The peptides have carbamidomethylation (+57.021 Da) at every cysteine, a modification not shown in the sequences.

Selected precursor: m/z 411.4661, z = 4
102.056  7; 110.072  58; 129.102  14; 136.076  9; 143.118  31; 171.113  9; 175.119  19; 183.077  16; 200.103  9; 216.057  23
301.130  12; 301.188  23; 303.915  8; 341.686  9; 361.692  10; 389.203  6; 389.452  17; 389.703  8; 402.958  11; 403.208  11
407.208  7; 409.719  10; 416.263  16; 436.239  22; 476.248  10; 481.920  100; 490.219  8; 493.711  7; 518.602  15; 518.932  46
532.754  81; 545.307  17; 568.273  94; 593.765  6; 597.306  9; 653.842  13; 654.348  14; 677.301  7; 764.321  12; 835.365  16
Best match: AQHIRPEEHEQLR, 0.99
Mods: none | Calculated monoisotopic mass: 1641.8336 Da | Cleavages seen: 7 of 12 | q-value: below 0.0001 | Source protein: Uveal autoantigen with coiled-coil domains and ankyrin repeats (Uaca, Q8CGB3) | Position in protein: 681-693 | Protein's organism: Mus musculus | Neutral mass: 1641.835 Da | Residues the ladder does not order: A1-Q2, R5-E8, Q11-L12
Fragment assignments: 102.056 immonium E | 110.072 immonium H | 175.119 y1 | 183.077 b2-NH3 | 200.103 b2 | 341.686 y5++ | 361.692 y11++++ | 407.208 prec-NH3++++ | 416.263 y3 | 436.239 y10+++ | 481.920 y11+++ | 545.307 y4 | 597.306 y9++ | 653.842 y10++ | 654.348 y10++ M+1

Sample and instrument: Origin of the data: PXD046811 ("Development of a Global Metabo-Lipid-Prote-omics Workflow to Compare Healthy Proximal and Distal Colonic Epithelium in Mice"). The sample analysed here came from Mus musculus. The sample: genotype: wild type; health: healthy. Digested with trypsin. How were the spectra acquired? On Q Exactive HF-X, using HCD.